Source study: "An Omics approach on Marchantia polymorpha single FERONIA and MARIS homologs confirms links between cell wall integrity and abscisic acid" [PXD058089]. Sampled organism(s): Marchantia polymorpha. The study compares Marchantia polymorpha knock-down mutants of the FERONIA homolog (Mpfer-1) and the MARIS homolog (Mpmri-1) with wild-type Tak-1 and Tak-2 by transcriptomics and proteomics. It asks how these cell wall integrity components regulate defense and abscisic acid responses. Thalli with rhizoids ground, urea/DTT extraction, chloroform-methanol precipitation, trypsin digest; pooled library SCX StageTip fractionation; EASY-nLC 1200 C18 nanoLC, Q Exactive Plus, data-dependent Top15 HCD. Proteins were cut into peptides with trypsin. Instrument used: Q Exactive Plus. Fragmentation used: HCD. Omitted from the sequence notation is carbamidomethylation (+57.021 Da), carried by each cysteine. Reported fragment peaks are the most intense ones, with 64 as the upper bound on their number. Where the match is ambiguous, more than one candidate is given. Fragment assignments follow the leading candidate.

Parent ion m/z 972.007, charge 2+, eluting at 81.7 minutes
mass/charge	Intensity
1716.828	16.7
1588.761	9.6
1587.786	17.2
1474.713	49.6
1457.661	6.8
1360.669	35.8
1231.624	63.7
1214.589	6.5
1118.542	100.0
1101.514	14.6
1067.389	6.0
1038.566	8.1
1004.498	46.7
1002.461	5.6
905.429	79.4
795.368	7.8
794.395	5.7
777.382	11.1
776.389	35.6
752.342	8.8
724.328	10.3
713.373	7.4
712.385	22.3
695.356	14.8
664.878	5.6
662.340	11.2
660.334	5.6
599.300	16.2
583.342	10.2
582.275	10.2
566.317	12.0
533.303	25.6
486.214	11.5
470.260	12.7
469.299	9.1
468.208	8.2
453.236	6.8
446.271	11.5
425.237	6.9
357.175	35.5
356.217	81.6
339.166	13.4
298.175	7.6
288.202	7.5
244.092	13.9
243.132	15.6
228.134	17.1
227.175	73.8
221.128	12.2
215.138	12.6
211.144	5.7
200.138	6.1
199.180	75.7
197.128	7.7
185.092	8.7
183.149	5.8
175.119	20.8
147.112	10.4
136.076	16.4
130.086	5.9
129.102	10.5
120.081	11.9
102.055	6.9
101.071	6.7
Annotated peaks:
- E immonium, 102.055
- y1, 175.119
- internal TL-H2O, 197.128
- a2, 199.180
- internal LN-CO, 200.138
- internal TL, 215.138
- b2, 227.175
- internal LN, 228.134
- internal IE, 243.132
- internal NE, 244.092
- y2, 288.202
- internal ELN-H2O, 339.166
- b3, 356.217
- internal ELN, 357.175
- y4, 446.271
- b4, 469.299
- internal IELN, 470.260
- y5, 533.303
- b5-NH3, 566.317
- b5, 583.342
- y6, 662.340
- b6-NH3, 695.356
- b6, 712.385
- y7, 776.389
- y14²⁺, 794.395
- y8, 905.429
- y9, 1004.498
- y10-NH3, 1101.514
- y10, 1118.542
- y11-NH3, 1214.589
- y11, 1231.624
- y12, 1360.669
- y13, 1474.713
- y14, 1587.786
- y15, 1716.828
Top hit: IIELNELNVENESGTLR
Certainty: 99%
PTMs: none; Monoisotopic mass: 1942.0007 Da; Organism: Marchantia polymorpha